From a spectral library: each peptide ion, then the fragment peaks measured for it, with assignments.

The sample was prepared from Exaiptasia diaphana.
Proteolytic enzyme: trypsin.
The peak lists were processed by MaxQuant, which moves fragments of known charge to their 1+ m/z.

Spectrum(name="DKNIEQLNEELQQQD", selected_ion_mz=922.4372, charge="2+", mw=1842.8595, mass=np.array([101.071, 240.098, 242.150, 244.093, 244.129, 245.077, 257.125, 262.104, 356.109, 368.157, 372.152, 373.135, 390.162, 471.257, 486.219, 500.209, 501.193, 518.221, 597.252, 600.299, 614.277, 631.304, 710.342, 728.356, 824.418, 841.443, 856.415, 955.485, 983.474, 1067.501, 1084.526, 1196.542, 1213.568, 1309.629, 1326.654, 1343.677, 1437.689, 1454.711, 1582.771, 1709.836]), intensity=np.array([17.5, 82.5, 15.7, 62.2, 24.2, 51.4, 44.7, 75.6, 22.8, 21.0, 67.9, 68.0, 46.2, 21.0, 17.9, 31.1, 23.0, 28.3, 14.9, 36.9, 28.0, 16.7, 19.6, 39.6, 15.2, 70.2, 16.0, 30.3, 15.8, 14.6, 47.0, 24.8, 87.5, 27.2, 100.0, 14.3, 30.5, 89.7, 65.6, 20.5]), assignment=["immonium Q", "", "int. QL", "y2-H2O", "b2", "y2-NH3", "int. QQ", "y2", "", "", "y3-H2O", "y3-NH3", "y3", "b4", "int. LNEE", "y4-H2O", "y4-NH3", "y4", "", "b5", "y5-NH3", "y5", "b6-H2O", "b6", "b7-NH3", "b7", "y14-NH3(2+)", "b8", "", "b9-NH3", "b9", "b10-NH3", "b10", "b11-NH3", "b11", "", "b12-NH3", "b12", "b13", ""])
Conf.: almost certain